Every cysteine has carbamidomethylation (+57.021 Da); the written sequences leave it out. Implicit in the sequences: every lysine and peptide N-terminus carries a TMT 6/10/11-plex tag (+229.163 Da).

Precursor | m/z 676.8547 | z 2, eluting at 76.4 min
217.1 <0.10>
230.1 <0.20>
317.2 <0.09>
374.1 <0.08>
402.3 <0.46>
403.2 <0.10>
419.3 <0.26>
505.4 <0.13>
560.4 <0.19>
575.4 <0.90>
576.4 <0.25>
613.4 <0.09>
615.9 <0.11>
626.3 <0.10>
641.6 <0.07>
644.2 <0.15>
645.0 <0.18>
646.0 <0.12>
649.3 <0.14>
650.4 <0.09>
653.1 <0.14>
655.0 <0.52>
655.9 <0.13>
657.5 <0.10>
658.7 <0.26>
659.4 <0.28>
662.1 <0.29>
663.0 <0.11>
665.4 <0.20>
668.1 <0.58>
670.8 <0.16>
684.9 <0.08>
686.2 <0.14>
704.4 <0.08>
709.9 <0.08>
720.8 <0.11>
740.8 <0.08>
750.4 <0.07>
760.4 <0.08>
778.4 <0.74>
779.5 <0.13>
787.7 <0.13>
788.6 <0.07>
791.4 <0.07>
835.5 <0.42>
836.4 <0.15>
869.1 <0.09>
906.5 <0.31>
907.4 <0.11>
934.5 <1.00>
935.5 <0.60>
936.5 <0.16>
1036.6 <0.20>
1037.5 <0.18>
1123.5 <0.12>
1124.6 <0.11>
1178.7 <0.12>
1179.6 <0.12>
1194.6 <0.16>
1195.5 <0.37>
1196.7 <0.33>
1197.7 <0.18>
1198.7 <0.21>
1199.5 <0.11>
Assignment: STSGSEGVPFR
Conf.: 99%
Chemical formula: C55[13C]4H94N15[15N]O20; Theoretical neutral mass: 1351.6935 Da; Precursor error: +1.0 ppm; Intensity explained: 50%; Bond coverage: 9 of 10; Neutral mass: 1351.695 Da; Order taken from the database: P9-F10
Ions assigned: 934.5: b8+ | 575.4: y5+ | 778.4: b6+ | 935.5: y9+ | 668.1: precursor-H2O++ | 402.3: y3-NH3+ | 835.5: b7+ | 419.3: y3+ | 576.4: y5+ iso1 | 1036.6: y10+ | 936.5: y9+ iso1 | 836.4: b7+ iso1 | 649.3: b5+ | 505.4: b3+ | 779.5: b6+ iso1 | 1178.7: b10+ | 403.2: y3-NH3+ iso1 | 317.2: b1+ | 760.4: b6-H2O+ | 704.4: y6+ | 791.4: y7+ | 750.4: a6+

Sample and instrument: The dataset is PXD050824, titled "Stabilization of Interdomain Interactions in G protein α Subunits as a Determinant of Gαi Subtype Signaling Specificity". Derived from Homo sapiens. Proteins were cut into peptides with trypsin. MS2 spectra: CID, acquired on Orbitrap Fusion. Fragment m/z values are accurate only to about 0.5.